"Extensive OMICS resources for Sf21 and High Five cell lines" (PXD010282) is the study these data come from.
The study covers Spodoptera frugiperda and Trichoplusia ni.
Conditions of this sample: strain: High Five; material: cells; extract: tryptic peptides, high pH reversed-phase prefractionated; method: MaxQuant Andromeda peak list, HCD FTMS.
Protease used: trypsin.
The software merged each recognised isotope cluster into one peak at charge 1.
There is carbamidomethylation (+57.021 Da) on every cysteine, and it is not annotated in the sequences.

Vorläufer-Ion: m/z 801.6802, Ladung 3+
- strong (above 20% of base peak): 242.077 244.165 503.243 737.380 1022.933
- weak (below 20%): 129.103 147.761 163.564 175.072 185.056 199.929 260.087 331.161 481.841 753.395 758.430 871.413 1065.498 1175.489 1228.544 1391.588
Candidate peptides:
* DSGVSVDTHNYGNADEHAQMQK | 0.60
Measured neutral mass: 2402.019 Da
Fragment ions: 871.413 (y7), 1228.544 (y11), 1391.588 (y12), 1022.933 (y18^2+), 260.087 (b3), 1175.489 (b11), 129.103 (y1-18), 185.056 (b2-18), 242.077 (b3-18), 175.072 (a2), 331.161 (int. SGVS)